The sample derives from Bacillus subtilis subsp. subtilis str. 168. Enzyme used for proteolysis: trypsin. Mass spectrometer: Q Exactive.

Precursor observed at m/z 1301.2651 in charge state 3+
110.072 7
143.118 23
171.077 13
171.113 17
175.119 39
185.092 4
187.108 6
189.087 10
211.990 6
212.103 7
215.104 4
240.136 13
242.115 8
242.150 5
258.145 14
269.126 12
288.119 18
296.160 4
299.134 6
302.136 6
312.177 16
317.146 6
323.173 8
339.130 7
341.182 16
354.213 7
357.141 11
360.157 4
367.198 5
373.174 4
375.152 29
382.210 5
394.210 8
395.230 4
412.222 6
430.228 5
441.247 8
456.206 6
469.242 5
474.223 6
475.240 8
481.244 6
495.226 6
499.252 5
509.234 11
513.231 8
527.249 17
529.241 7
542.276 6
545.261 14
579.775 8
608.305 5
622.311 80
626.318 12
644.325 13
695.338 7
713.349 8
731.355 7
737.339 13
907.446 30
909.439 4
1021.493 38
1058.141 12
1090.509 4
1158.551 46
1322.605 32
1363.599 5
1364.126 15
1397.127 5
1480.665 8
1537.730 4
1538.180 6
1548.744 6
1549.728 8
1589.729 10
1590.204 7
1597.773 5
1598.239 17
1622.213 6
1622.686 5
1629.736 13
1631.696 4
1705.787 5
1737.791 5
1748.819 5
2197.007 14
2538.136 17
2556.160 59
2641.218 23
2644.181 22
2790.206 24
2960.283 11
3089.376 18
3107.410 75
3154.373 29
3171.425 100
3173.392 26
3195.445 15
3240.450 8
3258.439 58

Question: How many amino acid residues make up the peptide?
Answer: It has 35 residues.

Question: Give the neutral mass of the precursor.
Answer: From (m/z − 1.00728) × 3 we get 3900.773 Da.

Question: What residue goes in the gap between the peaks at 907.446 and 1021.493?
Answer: A residue mass of 114.043, that of asparagine (N), matches the observed gap of 114.047.

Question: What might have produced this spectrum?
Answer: GLSTADVSPNGIM(+15.99)SPFDESMTSLNLYHNGIDFYHR - firm

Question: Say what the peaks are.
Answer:
110.07 imm H
143.12 a2
171.08 int ST-H2O
171.11 b2
175.12 y1
185.09 int SP
187.11 int VS
189.09 int ST
212.10 int PN
215.10 int DV
240.14 b3-H2O
258.15 b3
269.13 int PNG
288.12 int TAD
299.13 int SPN
302.14 int DVS
312.18 y2
341.18 b4-H2O
360.16 int PFD
373.17 int ADVS
375.15 int STAD
382.21 int PNGI
412.22 b5-H2O
430.23 b5
475.24 y3
527.25 b6-H2O
529.24 int PNGIM(+15.99)
545.26 b6
579.78 y9++
622.31 y4
626.32 b7-H2O
644.33 b7
713.35 b8-H2O
731.36 b8
737.34 y5
907.45 y7
1021.49 y8
1090.51 y18-NH3++
1158.55 y9
1480.67 y25++
1548.74 y12
1629.74 y28++
1705.79 b17
1748.82 y14
2197.01 y18
2538.14 y21-H2O
2556.16 y21
2790.21 y23
2960.28 y25
3154.37 y27-NH3
3171.43 y27
3240.45 y28-H2O
3258.44 y28

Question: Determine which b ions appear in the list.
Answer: b2, b3, b5, b6, b7, b8 and b17.

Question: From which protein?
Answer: Aryl-phospho-beta-D-glucosidase BglH (bglH, P40740), residues 33 to 67.